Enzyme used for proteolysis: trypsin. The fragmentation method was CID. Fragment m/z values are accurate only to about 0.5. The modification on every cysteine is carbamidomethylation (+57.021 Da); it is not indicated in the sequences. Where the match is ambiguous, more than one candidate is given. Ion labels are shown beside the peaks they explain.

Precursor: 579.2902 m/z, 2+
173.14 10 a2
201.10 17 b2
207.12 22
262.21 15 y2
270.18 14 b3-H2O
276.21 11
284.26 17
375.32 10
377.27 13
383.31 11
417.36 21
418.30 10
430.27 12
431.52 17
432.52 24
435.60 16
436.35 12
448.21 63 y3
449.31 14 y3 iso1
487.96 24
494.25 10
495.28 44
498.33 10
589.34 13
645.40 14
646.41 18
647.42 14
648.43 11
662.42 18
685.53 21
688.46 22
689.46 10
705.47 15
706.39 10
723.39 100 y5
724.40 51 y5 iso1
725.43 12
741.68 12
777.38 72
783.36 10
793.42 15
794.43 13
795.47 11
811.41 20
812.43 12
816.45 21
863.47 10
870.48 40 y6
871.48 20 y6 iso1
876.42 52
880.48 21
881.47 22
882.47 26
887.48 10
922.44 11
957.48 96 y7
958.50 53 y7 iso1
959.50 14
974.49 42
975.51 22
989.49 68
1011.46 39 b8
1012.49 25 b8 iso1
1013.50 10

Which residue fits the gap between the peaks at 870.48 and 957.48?
With a residue mass of 87.03, serine (S) matches the gap of 87.00.

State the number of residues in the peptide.
9 residues.

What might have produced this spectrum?
AESFFKWDK
Assignment confidence: 0.90

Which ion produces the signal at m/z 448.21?
Peak at m/z 448.21, assigned y3: the last 3 residues (WDK), charge 1+.

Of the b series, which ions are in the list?
b2 and b8.